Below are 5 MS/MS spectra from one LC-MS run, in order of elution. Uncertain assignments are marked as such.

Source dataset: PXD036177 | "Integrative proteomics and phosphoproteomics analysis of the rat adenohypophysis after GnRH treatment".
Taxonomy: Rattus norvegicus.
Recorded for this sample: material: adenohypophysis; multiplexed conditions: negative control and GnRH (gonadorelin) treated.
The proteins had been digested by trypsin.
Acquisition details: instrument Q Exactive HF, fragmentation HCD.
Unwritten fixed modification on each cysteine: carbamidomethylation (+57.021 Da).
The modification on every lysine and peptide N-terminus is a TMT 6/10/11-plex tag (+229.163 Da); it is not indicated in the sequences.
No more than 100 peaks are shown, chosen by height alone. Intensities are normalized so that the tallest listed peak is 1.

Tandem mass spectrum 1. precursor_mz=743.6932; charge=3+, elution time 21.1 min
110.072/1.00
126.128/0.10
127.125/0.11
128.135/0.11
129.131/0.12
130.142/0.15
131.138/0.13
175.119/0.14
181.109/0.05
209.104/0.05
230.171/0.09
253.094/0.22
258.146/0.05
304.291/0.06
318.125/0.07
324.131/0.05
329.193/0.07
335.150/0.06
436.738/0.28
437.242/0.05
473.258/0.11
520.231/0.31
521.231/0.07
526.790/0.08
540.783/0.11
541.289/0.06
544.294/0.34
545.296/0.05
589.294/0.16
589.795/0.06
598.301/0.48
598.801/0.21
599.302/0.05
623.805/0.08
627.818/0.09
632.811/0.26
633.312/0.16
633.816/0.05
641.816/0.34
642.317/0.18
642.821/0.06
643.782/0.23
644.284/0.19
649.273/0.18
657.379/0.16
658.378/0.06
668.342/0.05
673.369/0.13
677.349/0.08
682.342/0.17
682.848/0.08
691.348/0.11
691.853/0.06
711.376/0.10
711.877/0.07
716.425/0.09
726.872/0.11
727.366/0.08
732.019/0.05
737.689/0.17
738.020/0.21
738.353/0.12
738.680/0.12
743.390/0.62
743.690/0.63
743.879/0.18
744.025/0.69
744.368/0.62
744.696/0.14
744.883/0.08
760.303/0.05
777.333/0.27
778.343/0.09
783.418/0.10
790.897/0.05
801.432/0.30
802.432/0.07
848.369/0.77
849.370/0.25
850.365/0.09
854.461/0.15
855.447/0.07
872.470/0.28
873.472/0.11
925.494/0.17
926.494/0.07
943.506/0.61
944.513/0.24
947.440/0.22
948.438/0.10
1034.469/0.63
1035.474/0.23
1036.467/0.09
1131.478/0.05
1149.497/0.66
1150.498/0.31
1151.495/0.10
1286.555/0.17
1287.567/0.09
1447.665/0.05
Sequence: unidentified

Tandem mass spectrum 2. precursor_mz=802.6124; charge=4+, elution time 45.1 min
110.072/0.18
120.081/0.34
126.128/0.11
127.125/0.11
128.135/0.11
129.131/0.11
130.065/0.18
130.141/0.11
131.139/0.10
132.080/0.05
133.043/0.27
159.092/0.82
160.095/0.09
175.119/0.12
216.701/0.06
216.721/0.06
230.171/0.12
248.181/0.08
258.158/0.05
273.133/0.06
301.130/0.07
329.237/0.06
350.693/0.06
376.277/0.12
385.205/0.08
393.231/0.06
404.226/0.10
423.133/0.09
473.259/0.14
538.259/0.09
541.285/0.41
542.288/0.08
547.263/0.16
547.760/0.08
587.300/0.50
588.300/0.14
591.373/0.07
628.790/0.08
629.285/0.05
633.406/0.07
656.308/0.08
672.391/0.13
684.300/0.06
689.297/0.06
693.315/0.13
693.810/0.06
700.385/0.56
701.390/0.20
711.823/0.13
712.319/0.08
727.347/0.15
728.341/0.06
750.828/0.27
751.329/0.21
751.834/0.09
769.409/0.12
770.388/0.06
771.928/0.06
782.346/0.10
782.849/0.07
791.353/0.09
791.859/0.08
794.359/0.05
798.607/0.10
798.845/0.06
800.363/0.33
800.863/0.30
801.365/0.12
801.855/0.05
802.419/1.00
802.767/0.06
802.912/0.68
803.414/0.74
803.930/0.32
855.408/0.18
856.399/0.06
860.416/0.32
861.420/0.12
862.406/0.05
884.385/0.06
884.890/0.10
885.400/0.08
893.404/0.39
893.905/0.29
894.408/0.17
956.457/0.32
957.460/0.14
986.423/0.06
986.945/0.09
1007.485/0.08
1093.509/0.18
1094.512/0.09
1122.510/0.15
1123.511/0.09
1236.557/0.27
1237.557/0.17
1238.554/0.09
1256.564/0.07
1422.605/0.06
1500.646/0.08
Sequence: QN[Deamidated]NICFDNWWVDEYHTQADHSAAR
Confidence in the match: fairly high, 90%
Mods: deamidation on N2 | Calculated mass: 3206.4104 Da | Precursor mass error: +3.2 ppm
Peak assignments:
mz,ion
175.119,y1
404.226,y4
541.285,y5
656.308,y6
727.347,y7
855.408,y8
956.457,y9
1093.509,y10
547.263,y10++
1256.564,y11
628.790,y11++
693.315,y12++
1500.646,y13
750.828,y13++
800.363,y14++
893.404,y15++
473.259,b2
587.300,b3
700.385,b4
860.416,b5
1007.485,b6
1122.510,b7
1236.557,b8
538.259,y10-H2O++
684.300,y12-H2O++
791.353,y14-H2O++
884.385,y15-H2O++
884.890,y15-NH3++
672.391,a4
1094.512,a7
273.133,internal NW-CO
301.130,internal NW
423.133,internal CFD
110.072,H immonium
120.081,F immonium
133.043,C(cam) immonium
159.092,W immonium
230.171,intact tag
126.128,tag reporter
127.125,tag reporter
128.135,tag reporter
129.131,tag reporter
130.141,tag reporter
131.139,tag reporter
160.095,W immonium M+1
542.288,y5 M+1
547.760,y10++ M+1
588.300,b3 M+1
701.390,b4 M+1
751.329,y13++ M+1
751.834,y13++ M+2
791.859,y14-H2O++ M+1
800.863,y14++ M+1
801.365,y14++ M+2
861.420,b5 M+1
885.400,y15-NH3++ M+1
893.905,y15++ M+1
894.408,y15++ M+2
957.460,y9 M+1
1123.511,b7 M+1
1237.557,b8 M+1
1238.554,b8 M+2

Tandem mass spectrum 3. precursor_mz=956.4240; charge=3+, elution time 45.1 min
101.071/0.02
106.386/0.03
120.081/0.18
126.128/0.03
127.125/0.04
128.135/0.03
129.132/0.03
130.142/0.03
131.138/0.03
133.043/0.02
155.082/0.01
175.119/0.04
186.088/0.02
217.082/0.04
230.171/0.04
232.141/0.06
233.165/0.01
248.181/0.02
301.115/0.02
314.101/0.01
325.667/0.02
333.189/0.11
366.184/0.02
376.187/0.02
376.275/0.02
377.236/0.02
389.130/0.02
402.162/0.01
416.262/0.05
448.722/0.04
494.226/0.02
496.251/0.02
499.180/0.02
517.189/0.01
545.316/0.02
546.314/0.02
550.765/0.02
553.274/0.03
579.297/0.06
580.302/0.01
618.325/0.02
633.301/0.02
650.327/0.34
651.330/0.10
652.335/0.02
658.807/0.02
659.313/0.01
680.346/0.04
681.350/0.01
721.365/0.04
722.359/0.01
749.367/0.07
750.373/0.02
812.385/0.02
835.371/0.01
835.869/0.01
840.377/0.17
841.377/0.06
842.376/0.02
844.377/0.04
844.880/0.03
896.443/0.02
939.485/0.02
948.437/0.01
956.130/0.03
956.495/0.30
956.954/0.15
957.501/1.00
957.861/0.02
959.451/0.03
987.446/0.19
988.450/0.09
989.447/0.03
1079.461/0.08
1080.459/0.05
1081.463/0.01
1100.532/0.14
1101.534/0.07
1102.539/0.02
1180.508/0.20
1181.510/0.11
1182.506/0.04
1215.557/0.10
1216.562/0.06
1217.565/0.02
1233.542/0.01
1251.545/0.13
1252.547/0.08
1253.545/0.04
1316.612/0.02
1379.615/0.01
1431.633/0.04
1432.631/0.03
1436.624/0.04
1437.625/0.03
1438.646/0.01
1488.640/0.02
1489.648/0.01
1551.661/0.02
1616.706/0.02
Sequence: not identified

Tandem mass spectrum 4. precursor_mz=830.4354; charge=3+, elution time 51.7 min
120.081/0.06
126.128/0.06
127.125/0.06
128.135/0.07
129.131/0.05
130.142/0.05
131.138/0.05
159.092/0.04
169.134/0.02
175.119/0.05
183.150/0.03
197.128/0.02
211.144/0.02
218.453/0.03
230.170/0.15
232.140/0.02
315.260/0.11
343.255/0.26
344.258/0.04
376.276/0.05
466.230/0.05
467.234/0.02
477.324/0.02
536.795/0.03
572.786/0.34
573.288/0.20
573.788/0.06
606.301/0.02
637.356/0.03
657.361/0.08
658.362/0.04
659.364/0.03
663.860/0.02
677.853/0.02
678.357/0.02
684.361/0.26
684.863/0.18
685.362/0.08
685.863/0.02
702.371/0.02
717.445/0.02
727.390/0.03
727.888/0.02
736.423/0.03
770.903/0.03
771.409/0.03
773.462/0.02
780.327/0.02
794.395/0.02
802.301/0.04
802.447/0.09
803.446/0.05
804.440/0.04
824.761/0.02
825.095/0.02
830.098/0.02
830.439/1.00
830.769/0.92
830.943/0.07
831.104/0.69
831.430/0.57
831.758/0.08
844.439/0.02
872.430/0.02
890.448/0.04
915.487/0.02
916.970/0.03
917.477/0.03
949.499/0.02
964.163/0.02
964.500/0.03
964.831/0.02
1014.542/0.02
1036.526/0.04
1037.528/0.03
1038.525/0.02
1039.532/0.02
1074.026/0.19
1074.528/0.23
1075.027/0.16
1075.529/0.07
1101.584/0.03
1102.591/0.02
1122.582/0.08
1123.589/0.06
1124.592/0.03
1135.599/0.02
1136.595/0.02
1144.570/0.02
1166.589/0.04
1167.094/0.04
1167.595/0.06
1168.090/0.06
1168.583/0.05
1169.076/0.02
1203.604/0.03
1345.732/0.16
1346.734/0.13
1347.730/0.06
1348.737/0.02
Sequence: LPGCPPGVDPIVSFPVALSCR and a sodium ion in place of a proton (+21.982 Da), position not fixed by the fragments
Confidence in the match: fairly high, 90%
Peak assignments:
mz,ion
175.119,y1
606.301,y5
949.499,y8
1036.526,y9
1135.599,y10
1345.732,y12
916.970,y17++
1074.026,y20++
343.255,b1
657.361,b4
1144.570,b9
315.260,a1
824.761,precursor-NH3+++
830.439,precursor+++
120.081,F immonium
230.170,intact tag
126.128,tag reporter
127.125,tag reporter
128.135,tag reporter
129.131,tag reporter
130.142,tag reporter
131.138,tag reporter
344.258,b1 M+1
658.362,b4 M+1
659.364,b4 M+2
825.095,precursor-NH3+++ M+1
830.769,precursor+++ M+1
831.104,precursor+++ M+2
917.477,y17++ M+1
1037.528,y9 M+1
1038.525,y9 M+2
1039.532,y9 M+3
1074.528,y20++ M+1
1075.027,y20++ M+2
1075.529,y20++ M+3
1136.595,y10 M+1
1346.734,y12 M+1
1347.730,y12 M+2
1348.737,y12 M+3

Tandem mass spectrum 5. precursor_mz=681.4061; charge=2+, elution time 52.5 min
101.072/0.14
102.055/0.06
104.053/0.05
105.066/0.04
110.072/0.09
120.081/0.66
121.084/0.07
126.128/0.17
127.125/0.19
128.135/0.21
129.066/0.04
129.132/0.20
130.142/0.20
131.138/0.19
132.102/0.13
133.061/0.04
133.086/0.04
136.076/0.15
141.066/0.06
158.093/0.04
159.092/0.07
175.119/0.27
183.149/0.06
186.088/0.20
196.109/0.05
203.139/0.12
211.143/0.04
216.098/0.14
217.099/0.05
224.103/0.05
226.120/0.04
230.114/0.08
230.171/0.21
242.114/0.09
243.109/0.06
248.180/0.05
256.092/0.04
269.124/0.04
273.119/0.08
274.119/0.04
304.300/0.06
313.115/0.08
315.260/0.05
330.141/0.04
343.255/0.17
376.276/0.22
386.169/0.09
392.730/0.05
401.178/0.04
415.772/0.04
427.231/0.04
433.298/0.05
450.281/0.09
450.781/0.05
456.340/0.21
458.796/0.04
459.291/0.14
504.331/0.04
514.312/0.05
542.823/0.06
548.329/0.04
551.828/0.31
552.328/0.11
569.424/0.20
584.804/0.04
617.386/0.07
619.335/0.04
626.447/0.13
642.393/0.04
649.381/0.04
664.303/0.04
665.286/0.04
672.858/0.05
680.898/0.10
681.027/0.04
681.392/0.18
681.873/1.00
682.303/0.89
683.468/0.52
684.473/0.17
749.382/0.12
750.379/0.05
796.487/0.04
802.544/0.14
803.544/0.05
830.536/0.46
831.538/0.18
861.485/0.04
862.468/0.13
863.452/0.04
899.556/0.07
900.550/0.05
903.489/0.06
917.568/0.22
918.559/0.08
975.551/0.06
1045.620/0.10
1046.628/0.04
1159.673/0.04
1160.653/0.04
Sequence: IILGGFSQGGAL
Confidence in the match: high, 99%
Mods: only the fixed ones | Calculated mass: 1360.7917 Da | Precursor mass error: +4.3 ppm
Peak assignments:
mz,ion
132.102,y1
203.139,y2
343.255,b1
456.340,b2
569.424,b3
626.447,b4
683.468,b5
830.536,b6
917.568,b7
1045.620,b8
1159.673,b10
899.556,b7-H2O
315.260,a1
802.544,a6
186.088,internal GGA
243.109,internal QGG
273.119,internal SQG
330.141,internal SQGG
101.072,Q immonium
120.081,F immonium
230.171,intact tag
126.128,tag reporter
127.125,tag reporter
128.135,tag reporter
129.132,tag reporter
130.142,tag reporter
131.138,tag reporter
121.084,F immonium M+1
274.119,internal SQG M+1
684.473,b5 M+1
803.544,a6 M+1
831.538,b6 M+1
1046.628,b8 M+1